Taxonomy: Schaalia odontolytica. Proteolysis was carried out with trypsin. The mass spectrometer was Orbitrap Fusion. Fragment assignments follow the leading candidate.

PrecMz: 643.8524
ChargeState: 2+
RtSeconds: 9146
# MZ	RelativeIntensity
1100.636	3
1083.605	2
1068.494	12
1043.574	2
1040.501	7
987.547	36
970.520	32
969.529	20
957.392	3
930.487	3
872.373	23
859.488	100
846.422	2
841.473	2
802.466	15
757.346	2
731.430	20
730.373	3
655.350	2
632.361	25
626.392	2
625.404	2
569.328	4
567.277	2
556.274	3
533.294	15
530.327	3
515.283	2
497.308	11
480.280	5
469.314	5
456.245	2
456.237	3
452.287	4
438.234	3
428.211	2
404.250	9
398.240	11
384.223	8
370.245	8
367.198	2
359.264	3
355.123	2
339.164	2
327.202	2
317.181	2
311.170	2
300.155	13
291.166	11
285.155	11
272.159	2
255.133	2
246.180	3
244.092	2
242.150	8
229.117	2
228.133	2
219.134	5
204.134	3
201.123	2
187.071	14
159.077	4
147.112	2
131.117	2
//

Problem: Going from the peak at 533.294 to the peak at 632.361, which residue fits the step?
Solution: Difference 99.067, in line with valine (V) (residue mass 99.068).

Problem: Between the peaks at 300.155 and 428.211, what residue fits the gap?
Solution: Observed 128.056, residue mass 128.059, matched to glutamine (Q).

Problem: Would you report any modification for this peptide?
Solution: The answer is no.

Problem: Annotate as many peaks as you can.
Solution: 147.112 (y1); 204.134 (y2); 291.166 (y3); 404.250 (y4); 533.294 (y5); 632.361 (y6); 731.430 (y7); 802.466 (y8); 859.488 (y9); 987.547 (y10); 1100.636 (y11); 187.071 (b2); 300.155 (b3); 428.211 (b4); 556.274 (b6); 515.283 (y5-H2O); 841.473 (y9-H2O); 969.529 (y10-H2O); 970.520 (y10-NH3); 1083.605 (y11-NH3); 159.077 (a2); 272.159 (a3); 201.123 (int IS); 228.133 (int GAV); 229.117 (int VE); 242.150 (int LQ); 327.202 (int GAVV)

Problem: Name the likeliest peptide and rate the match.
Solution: DALQGAVVEISGK
Match probability: 0.99

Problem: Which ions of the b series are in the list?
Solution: b2, b3, b4 and b6.

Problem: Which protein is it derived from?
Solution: Large ribosomal subunit protein bL9 (rplI, A0A0V8RZ27), residues 73 to 85.